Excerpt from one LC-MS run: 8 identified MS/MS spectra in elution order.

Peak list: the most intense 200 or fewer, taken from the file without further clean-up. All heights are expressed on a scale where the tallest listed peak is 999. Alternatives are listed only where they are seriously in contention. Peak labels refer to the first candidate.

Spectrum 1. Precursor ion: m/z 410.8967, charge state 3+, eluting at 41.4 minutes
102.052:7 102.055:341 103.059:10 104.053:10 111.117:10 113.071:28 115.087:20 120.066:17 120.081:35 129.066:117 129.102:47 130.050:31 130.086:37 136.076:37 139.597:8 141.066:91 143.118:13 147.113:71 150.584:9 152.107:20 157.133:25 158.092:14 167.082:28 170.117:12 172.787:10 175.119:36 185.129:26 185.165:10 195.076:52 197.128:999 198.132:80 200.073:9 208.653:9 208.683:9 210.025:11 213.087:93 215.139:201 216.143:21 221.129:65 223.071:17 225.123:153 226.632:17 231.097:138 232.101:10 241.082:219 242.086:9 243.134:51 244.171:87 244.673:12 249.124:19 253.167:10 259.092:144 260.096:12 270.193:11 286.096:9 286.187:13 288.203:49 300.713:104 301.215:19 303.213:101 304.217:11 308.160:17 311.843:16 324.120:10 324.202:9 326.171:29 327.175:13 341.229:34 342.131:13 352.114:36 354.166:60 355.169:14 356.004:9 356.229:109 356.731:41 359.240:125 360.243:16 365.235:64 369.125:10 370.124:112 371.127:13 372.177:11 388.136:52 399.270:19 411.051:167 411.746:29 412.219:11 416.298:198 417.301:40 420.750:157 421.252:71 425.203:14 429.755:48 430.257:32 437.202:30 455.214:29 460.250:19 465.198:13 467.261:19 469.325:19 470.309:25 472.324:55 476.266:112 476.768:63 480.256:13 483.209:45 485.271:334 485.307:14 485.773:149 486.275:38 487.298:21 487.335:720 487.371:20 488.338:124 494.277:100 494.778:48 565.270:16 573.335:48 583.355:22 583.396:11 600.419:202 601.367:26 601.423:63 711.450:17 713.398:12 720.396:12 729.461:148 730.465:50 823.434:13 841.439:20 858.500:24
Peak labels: 147.113 y1 | 303.213 y2 | 416.298 y3 | 208.653 y3^2 | 487.335 y4 | 244.171 y4^2 | 600.419 y5 | 300.713 y5^2 | 729.461 y6 | 365.235 y6^2 | 858.500 y7 | 429.755 y7^2 | 494.277 y8^2 | 243.134 b2 | 372.177 b3 | 129.102 y1-H2O | 130.086 y1-NH3 | 286.187 y2-NH3 | 399.270 y3-NH3 | 469.325 y4-H2O | 470.309 y4-NH3 | 583.396 y5-NH3 | 711.450 y6-H2O | 356.229 y6-H2O^2 | 420.750 y7-H2O^2 | 485.271 y8-H2O^2 | 225.123 b2-H2O | 354.166 b3-H2O | 483.209 b4-H2O | 102.055 a1 | 215.139 a2 | 157.133 int. IA-CO | 185.129 int. IA | 231.097 int. EE-CO | 241.082 int. EE-H2O | 259.092 int. EE | 270.193 int. LR | 341.229 int. ALR | 370.124 int. EEE-H2O | 388.136 int. EEE | 103.059 a1 M+1 | 216.143 a2 M+1 | 232.101 int. EE-CO M+1 | 242.086 int. EE-H2O M+1 | 244.673 y4^2 M+1 | 260.096 int. EE M+1 | 301.215 y5^2 M+1 | 304.217 y2 M+1 | 355.169 b3-H2O M+1 | 356.731 y6-H2O^2 M+1 | 371.127 int. EEE-H2O M+1 | 417.301 y3 M+1 | 421.252 y7-H2O^2 M+1 | 430.257 y7^2 M+1 | 485.773 y8-H2O^2 M+1 | 486.275 y8-H2O^2 M+2 | 488.338 y4 M+1 | 494.778 y8^2 M+1 | 601.423 y5 M+1 | 730.465 y6 M+1
Potential peptides:
1. ELEEEIALRK with an M+1 precursor (firm, 99%)
Theoretical neutral mass: 1228.6663 Da | Explained intensity: 62% | Order not fixed by the main ion series: E1-L2

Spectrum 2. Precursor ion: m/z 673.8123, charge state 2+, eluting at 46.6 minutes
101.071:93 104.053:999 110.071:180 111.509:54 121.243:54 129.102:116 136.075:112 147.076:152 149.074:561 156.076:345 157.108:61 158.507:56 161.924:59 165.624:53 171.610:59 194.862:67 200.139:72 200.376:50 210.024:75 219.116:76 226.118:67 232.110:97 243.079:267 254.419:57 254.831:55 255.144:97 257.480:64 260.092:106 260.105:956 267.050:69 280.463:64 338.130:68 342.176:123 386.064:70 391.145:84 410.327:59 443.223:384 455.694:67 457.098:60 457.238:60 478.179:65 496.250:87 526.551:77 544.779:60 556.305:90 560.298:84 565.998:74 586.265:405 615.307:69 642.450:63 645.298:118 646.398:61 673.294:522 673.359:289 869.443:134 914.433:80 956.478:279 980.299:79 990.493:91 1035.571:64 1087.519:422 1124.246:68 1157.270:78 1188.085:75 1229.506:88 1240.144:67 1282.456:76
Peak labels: 156.076 y1 | 255.144 y2 | 342.176 y3 | 443.223 y4 | 556.305 y5 | 869.443 y8 | 956.478 y9 | 1087.519 y10 | 260.105 b2 | 391.145 b3 | 478.179 b4 | 243.079 b2-NH3 | 232.110 a2 | 457.238 int. NQLT | 101.071 immonium Q | 104.053 immonium M | 110.071 immonium H
Potential peptides:
1. MQMSANQLTSVH (firm, 99%)
Theoretical neutral mass: 1345.6119 Da | Explained intensity: 48% | Order not fixed by the main ion series: M1-Q2, A5-Q7

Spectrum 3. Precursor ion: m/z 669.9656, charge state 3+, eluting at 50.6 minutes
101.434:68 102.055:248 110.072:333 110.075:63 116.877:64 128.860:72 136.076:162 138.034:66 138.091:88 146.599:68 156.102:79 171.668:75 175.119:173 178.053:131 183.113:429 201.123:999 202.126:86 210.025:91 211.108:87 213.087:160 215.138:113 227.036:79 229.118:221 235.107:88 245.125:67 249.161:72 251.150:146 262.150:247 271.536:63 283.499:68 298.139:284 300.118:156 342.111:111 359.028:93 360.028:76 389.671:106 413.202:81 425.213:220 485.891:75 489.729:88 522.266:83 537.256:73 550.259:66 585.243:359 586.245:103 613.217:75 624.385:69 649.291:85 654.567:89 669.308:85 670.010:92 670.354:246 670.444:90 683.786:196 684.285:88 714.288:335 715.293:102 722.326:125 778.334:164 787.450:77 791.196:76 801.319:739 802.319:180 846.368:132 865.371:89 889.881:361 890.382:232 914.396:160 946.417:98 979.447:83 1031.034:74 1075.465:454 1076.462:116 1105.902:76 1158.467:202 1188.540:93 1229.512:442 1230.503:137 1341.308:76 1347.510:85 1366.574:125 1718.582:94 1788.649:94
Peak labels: 175.119 y1 | 262.150 y2 | 425.213 y3 | 585.243 y4 | 714.288 y5 | 801.319 y6 | 914.396 y7 | 1158.467 y9 | 1229.512 y10 | 1366.574 y11 | 683.786 y11^2 | 846.368 y14^2 | 889.881 y15^2 | 229.118 b2 | 413.202 b4 | 245.125 y2-NH3 | 211.108 b2-H2O | 298.139 b3-H2O | 946.417 b9-H2O | 1075.465 b10-H2O | 1188.540 b11-H2O | 102.055 a1 | 201.123 a2 | 213.087 int. PD | 251.150 int. LH | 300.118 int. SPD | 649.291 int. PDLHAD | 110.072 immonium H | 136.076 immonium Y | 202.126 a2 M+1 | 586.245 y4 M+1 | 684.285 y11^2 M+1 | 715.293 y5 M+1 | 802.319 y6 M+1 | 890.382 y15^2 M+1 | 1076.462 b10-H2O M+1
Potential peptides:
1. EVSPDLHADELSEC[Carbamidomethyl]YSR with an M+1 precursor (firm, 99%)
Theoretical neutral mass: 2005.8687 Da | Explained intensity: 65% | Order not fixed by the main ion series: E1-V2, D5-L6, D9-E10

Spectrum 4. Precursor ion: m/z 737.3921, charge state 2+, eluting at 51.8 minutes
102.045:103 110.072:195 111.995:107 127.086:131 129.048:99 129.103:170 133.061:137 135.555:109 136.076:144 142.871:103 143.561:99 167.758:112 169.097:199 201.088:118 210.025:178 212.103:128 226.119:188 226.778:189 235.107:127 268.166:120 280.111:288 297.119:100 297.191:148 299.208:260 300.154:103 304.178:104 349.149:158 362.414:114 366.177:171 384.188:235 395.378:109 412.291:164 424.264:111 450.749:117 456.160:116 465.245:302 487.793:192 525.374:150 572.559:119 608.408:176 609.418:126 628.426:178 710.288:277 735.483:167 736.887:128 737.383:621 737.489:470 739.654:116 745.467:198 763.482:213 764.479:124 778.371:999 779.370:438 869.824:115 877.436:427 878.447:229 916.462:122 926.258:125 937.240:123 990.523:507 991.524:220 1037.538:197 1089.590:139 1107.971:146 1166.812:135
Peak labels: 778.371 y7 | 877.436 y8 | 990.523 y9 | 1089.590 y10 | 384.188 b5 | 129.103 y1-H2O | 366.177 b5-H2O | 465.245 b6-H2O | 736.887 precursor^2 | 226.119 int. AGP | 268.166 int. PAV | 136.076 immonium Y | 737.383 precursor^2 M+1 | 779.370 y7 M+1 | 878.447 y8 M+1 | 991.524 y9 M+1
Potential peptides:
1. SAGPAVLVPEQGGYK with an M+1 precursor (good, 90%)
Theoretical neutral mass: 1471.7671 Da | Explained intensity: 40% | Order not fixed by the main ion series: S1-A5, P9-K15

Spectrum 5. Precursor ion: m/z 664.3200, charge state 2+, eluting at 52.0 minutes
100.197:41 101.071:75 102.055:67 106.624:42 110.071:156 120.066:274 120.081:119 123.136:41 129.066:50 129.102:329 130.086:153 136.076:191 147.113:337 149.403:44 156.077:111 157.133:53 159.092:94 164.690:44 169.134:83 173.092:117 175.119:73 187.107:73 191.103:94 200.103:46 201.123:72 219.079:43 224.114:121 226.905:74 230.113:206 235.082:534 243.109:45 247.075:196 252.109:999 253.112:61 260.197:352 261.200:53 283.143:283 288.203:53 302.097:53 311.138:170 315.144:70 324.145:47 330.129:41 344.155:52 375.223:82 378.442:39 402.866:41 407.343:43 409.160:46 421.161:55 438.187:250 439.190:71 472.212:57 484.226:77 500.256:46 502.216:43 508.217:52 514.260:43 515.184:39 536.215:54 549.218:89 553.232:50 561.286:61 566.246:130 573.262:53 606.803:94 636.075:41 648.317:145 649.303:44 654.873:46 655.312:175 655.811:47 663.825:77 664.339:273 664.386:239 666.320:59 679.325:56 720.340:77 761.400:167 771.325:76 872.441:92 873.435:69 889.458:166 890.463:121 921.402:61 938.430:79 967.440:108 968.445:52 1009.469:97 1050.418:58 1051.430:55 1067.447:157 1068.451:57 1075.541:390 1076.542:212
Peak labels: 147.113 y1 | 260.197 y2 | 375.223 y3 | 561.286 y5 | 648.317 y6 | 761.400 y7 | 889.458 y8 | 1075.541 y9 | 606.803 y10^2 | 252.109 b2 | 438.187 b3 | 566.246 b4 | 679.325 b5 | 1067.447 b9 | 129.102 y1-H2O | 130.086 y1-NH3 | 872.441 y8-NH3 | 235.082 b2-NH3 | 421.161 b3-NH3 | 549.218 b4-NH3 | 1050.418 b9-NH3 | 224.114 a2 | 655.312 precursor-NH3^2 | 663.825 precursor^2 | 201.123 int. LS | 302.097 int. ADD | 315.144 int. WQ | 324.145 int. HW | 101.071 immonium Q | 110.071 immonium H | 159.092 immonium W | 253.112 b2 M+1 | 261.200 y2 M+1 | 439.190 b3 M+1 | 655.811 precursor-NH3^2 M+1 | 890.463 y8 M+1 | 1051.430 b9-NH3 M+1 | 1068.451 b9 M+1 | 1076.542 y9 M+1
Potential peptides:
1. NHWQLSADDLK with an M+1 precursor (good, 90%)
Theoretical neutral mass: 1325.6364 Da | Explained intensity: 57% | Order not fixed by the main ion series: A7-D8

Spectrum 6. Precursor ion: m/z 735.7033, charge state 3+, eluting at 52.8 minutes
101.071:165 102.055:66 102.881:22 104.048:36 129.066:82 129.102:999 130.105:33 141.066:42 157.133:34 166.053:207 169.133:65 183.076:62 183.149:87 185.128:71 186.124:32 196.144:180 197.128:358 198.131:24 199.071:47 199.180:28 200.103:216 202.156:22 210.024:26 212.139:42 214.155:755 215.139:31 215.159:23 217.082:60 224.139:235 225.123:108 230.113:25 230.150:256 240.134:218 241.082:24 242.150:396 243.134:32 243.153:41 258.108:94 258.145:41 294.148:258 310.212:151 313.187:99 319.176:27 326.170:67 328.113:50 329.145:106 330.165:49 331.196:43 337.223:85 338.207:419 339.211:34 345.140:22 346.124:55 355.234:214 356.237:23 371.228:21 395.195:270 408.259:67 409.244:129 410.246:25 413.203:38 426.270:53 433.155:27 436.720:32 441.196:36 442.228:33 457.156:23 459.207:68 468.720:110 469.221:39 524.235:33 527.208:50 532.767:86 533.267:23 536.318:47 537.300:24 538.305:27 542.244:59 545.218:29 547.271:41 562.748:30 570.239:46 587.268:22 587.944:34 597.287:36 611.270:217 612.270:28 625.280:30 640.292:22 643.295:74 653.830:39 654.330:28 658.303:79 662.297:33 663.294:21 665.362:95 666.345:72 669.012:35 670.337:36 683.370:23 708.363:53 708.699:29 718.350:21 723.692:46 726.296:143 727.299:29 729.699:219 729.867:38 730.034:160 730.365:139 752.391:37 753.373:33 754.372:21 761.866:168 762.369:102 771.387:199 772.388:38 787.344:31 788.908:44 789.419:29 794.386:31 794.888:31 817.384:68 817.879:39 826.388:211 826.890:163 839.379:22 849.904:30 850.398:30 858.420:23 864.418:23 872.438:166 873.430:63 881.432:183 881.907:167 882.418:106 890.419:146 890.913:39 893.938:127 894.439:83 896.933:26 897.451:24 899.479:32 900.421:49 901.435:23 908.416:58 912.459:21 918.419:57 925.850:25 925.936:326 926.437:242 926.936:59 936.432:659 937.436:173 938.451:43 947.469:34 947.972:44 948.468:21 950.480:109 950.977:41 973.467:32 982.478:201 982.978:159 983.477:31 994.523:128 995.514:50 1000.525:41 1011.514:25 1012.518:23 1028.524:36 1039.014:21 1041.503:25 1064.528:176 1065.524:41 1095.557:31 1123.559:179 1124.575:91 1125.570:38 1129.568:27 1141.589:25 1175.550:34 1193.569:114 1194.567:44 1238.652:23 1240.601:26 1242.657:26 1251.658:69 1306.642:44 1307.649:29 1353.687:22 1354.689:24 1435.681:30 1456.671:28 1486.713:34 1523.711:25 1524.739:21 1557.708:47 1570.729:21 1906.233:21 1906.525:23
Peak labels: 166.053 y1 | 294.148 y2 | 395.195 y3 | 524.235 y4 | 611.270 y5 | 726.296 y6 | 839.379 y7 | 936.432 y8 | 468.720 y8^2 | 1064.528 y9 | 532.767 y9^2 | 1193.569 y10 | 597.287 y10^2 | 1306.642 y11 | 653.830 y11^2 | 718.350 y12^2 | 761.866 y13^2 | 826.388 y14^2 | 890.419 y15^2 | 925.936 y16^2 | 982.478 y17^2 | 1039.014 y18^2 | 242.150 b2 | 355.234 b3 | 426.270 b4 | 683.370 b6 | 230.150 y2-CH4SO | 331.196 y3-CH4SO | 547.271 y5-CH4SO | 662.297 y6-CH4SO | 872.438 y8-CH4SO | 918.419 y8-H2O | 436.720 y8-CH4SO^2 | 1000.525 y9-CH4SO | 1129.568 y10-CH4SO | 1175.550 y10-H2O | 1242.657 y11-CH4SO | 729.867 y13-CH4SO^2 | 794.386 y14-CH4SO^2 | 817.384 y14-H2O^2 | 858.420 y15-CH4SO^2 | 881.907 y15-NH3^2 | 893.938 y16-CH4SO^2 | 950.480 y17-CH4SO^2 | 973.467 y17-H2O^2 | 224.139 b2-H2O | 225.123 b2-NH3 | 337.223 b3-H2O | 338.207 b3-NH3 | 408.259 b4-H2O | 409.244 b4-NH3 | 536.318 b5-H2O | 537.300 b5-NH3 | 665.362 b6-H2O | 666.345 b6-NH3 | 752.391 b7-H2O | 753.373 b7-NH3 | 881.432 b8-H2O | 994.523 b9-H2O | 1123.559 b10-H2O | 1251.658 b11-H2O | 788.908 b14-H2O^2 | 897.451 b16-NH3^2 | 947.469 b17-H2O^2 | 947.972 b17-NH3^2 | 1011.514 b18-H2O^2 | 101.071 a1 | 214.155 a2 | 729.699 precursor-H2O^3 | 157.133 int. IA-CO | 185.128 int. IA | 199.071 int. ES-H2O | 200.103 int. AQ | 215.139 int. EI-CO | 217.082 int. ES | 230.113 int. QE-CO | 240.134 int. EK-H2O | 243.134 int. EI | 258.108 int. QE | 258.145 int. EK | 313.187 int. IAQ | 326.170 int. PID | 328.113 int. ESE-H2O | 329.145 int. AQE | 330.165 int. SEI | 345.140 int. QES | 346.124 int. ESE | 371.228 int. IEK | 413.203 int. PIDS | 433.155 int. DSET | 442.228 int. IAQE | 459.207 int. ESEI | 542.244 int. PIDSE | 643.295 int. PIDSET | 102.055 immonium E | 215.159 a2 M+1 | 243.153 b2 M+1 | 339.211 b3-NH3 M+1 | 356.237 b3 M+1 | 410.246 b4-NH3 M+1 | 469.221 y8^2 M+1 | 533.267 y9^2 M+1 | 612.270 y5 M+1 | 654.330 y11^2 M+1 | 727.299 y6 M+1 | 730.034 precursor-H2O^3 M+1 | 730.365 precursor-H2O^3 M+2 | 754.372 b7-NH3 M+1 | 762.369 y13^2 M+1 | 794.888 y14-CH4SO^2 M+1 | 817.879 y14-H2O^2 M+1 | 826.890 y14^2 M+1 | 890.913 y15^2 M+1 | 894.439 y16-CH4SO^2 M+1 | 926.437 y16^2 M+1 | 926.936 y16^2 M+2 | 937.436 y8 M+1 | 948.468 b17-NH3^2 M+1 | 950.977 y17-CH4SO^2 M+1 | 982.978 y17^2 M+1 | 983.477 y17^2 M+2 | 1065.524 y9 M+1 | 1194.567 y10 M+1 | 1307.649 y11 M+1
Potential peptides:
1. QLIAQESEIEKPIDSETKM[Oxidation] (firm, 99%)
Theoretical neutral mass: 2204.0882 Da | Explained intensity: 73% | Order not fixed by the main ion series: none

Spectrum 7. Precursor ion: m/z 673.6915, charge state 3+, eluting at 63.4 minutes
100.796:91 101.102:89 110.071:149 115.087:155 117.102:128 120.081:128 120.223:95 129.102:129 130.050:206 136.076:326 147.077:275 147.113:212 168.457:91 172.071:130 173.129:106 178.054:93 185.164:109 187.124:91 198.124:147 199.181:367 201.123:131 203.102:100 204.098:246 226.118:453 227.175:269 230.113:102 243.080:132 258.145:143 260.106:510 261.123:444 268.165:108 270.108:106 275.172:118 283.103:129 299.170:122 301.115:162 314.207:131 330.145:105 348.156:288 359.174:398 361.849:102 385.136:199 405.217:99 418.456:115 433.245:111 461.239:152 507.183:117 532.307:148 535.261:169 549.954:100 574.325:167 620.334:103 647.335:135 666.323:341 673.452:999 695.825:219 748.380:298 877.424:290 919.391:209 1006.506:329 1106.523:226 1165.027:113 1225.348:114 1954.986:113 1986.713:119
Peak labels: 147.113 y1 | 275.172 y2 | 532.307 y5 | 647.335 y6 | 748.380 y7 | 877.424 y8 | 1106.523 y10 | 666.323 y12^2 | 227.175 b2 | 314.207 b3 | 574.325 b5 | 129.102 y1-H2O | 258.145 y2-NH3 | 199.181 a2 | 299.170 int. AVQ | 330.145 int. SPY-H2O | 348.156 int. SPY | 461.239 int. LSPY | 136.076 immonium Y
Potential peptides:
1. LLSPYIPQTQETDSAVQK with an M+1 precursor (good, 90%)
Theoretical neutral mass: 2017.0368 Da | Explained intensity: 32% | Order not fixed by the main ion series: P4-Y5, P7-Q8, T9-Q10, S14-V16

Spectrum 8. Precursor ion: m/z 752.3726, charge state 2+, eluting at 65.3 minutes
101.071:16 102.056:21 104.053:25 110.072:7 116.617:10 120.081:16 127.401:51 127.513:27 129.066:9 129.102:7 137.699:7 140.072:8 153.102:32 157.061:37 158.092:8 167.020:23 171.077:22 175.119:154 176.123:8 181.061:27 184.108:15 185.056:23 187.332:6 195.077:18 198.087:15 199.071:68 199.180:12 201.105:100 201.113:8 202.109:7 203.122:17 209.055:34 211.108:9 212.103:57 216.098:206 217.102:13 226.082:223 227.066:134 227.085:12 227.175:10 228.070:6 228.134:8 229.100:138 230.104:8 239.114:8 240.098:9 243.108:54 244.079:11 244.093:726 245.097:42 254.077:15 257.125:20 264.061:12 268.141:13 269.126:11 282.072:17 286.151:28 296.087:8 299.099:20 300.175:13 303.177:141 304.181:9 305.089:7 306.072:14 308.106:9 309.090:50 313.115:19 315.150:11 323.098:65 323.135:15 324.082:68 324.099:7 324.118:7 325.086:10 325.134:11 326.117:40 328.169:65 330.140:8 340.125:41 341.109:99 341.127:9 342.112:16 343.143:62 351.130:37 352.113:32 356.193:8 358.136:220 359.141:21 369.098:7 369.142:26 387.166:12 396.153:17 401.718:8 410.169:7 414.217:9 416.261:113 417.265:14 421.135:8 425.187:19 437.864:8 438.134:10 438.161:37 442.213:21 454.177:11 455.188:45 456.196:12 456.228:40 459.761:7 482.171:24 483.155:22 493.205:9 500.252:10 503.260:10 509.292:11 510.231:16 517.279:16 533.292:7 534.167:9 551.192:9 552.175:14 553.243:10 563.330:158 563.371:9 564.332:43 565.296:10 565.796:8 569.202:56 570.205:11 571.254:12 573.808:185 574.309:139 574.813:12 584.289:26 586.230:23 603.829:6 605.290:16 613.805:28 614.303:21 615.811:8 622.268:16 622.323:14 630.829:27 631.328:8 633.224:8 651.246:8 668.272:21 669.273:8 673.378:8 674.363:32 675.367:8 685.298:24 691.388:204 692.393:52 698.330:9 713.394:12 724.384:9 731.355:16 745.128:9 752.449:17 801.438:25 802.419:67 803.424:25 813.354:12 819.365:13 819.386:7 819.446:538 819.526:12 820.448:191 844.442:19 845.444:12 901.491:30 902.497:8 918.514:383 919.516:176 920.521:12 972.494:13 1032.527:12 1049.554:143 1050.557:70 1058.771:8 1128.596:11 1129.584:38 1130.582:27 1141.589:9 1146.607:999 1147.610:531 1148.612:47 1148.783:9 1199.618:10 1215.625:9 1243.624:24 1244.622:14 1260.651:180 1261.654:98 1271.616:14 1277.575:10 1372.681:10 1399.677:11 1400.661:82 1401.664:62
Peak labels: 175.119 y1 | 303.177 y2 | 416.261 y3 | 563.330 y4 | 691.388 y5 | 819.446 y6 | 918.514 y7 | 459.761 y7^2 | 1049.554 y8 | 1146.607 y9 | 573.808 y9^2 | 1260.651 y10 | 630.829 y10^2 | 244.093 b2 | 358.136 b3 | 455.188 b4 | 586.230 b5 | 685.298 b6 | 813.354 b7 | 158.092 y1-NH3 | 286.151 y2-NH3 | 674.363 y5-NH3 | 802.419 y6-NH3 | 401.718 y6-NH3^2 | 901.491 y7-NH3 | 1032.527 y8-NH3 | 1129.584 y9-NH3 | 565.296 y9-NH3^2 | 1243.624 y10-NH3 | 226.082 b2-H2O | 227.066 b2-NH3 | 340.125 b3-H2O | 341.109 b3-NH3 | 438.161 b4-NH3 | 569.202 b5-NH3 | 668.272 b6-NH3 | 216.098 a2 | 330.140 a3 | 184.108 int. NP-CO | 201.105 int. PM-CO | 212.103 int. NP | 228.134 int. VQ | 229.100 int. PM | 257.125 int. QQ | 328.169 int. PMV | 343.143 int. NPM | 356.193 int. VQQ | 442.213 int. NPMV | 456.228 int. PMVQ | 503.260 int. VQQF | 517.279 int. QQFI | 584.289 int. PMVQQ | 731.355 int. PMVQQF | 101.071 immonium Q | 102.056 immonium E | 104.053 immonium M | 120.081 immonium F | 176.123 y1 M+1 | 202.109 int. PM-CO M+1 | 217.102 a2 M+1 | 227.085 b2-H2O M+1 | 228.070 b2-NH3 M+1 | 230.104 int. PM M+1 | 245.097 b2 M+1 | 304.181 y2 M+1 | 341.127 b3-H2O M+1 | 342.112 b3-NH3 M+1 | 359.141 b3 M+1 | 417.265 y3 M+1 | 564.332 y4 M+1 | 565.796 y9-NH3^2 M+1 | 570.205 b5-NH3 M+1 | 574.309 y9^2 M+1 | 574.813 y9^2 M+2 | 631.328 y10^2 M+1 | 669.273 b6-NH3 M+1 | 675.367 y5-NH3 M+1 | 692.393 y5 M+1 | 803.424 y6-NH3 M+1 | 820.448 y6 M+1 | 902.497 y7-NH3 M+1 | 919.516 y7 M+1 | 920.521 y7 M+2 | 1050.557 y8 M+1 | 1130.582 y9-NH3 M+1 | 1147.610 y9 M+1 | 1148.612 y9 M+2 | 1244.622 y10-NH3 M+1 | 1261.654 y10 M+1
Potential peptides:
1. NENPMVQQFIQR (firm, 99%)
Theoretical neutral mass: 1502.7300 Da | Explained intensity: 80% | Order not fixed by the main ion series: N1-E2

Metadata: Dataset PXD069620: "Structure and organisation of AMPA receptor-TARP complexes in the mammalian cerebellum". Sample from Sus scrofa domesticus. Sample conditions: material: cerebellar synaptosome AMPA receptor complexes; treatment: GluA4 nanobody (Nb74) pull-down. The digestion used trypsin. For these measurements the instrument was Q Exactive Plus and fragmentation was done by HCD.